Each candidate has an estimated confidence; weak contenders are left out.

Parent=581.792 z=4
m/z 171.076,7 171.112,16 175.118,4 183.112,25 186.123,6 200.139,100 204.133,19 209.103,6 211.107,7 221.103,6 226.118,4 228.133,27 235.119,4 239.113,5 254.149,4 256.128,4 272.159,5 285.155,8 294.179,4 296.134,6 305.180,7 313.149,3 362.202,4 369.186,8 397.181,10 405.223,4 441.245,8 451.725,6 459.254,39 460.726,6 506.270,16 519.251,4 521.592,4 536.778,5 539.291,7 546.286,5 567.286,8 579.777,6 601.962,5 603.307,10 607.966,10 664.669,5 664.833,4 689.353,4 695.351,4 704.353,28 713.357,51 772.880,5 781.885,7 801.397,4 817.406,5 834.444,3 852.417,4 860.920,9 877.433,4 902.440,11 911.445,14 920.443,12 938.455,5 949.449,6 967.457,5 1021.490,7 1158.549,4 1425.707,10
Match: NLGITSAHPGLH(+57.02)MSFTGSPGTGK
Reliability: 15%
Lower-ranked matches: NLGITSAH(+57.02)PGLHMSFTGSPGTGK - 15%; NLGITSAHPGLHM(+57.02)SFTGSPGTGK - 5%
The doubt is over which residue is modified.
Neutral mass: 2323.139 Da
Fragment matches, taking the likeliest candidate: 171.112 int(LG), 186.123 y2-H2O, 200.139 a2, 204.133 y2, 209.103 int(AH), 211.107 b2-NH3, 228.133 b2, 235.119 int(HP), 254.149 int(GIT-H2O), 256.128 int(PGT), 272.159 int(GIT), 285.155 b3, 296.134 int(SAH), 305.180 y3, 313.149 int(PGTG), 362.202 y4, 397.181 int(TSAH), 405.223 int(HPGL), 441.245 y5-H2O, 459.254 y5, 460.726 y10-H2O(2+), 546.286 y6, 603.307 y7, 704.353 y8, 852.417 b16-H2O(2+), 920.443 y10-H2O, 938.455 y10

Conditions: Organism: Phaeodactylum tricornutum. Recorded for this sample: material: cells. Digested with trypsin. The instrument in this experiment was Q Exactive Plus.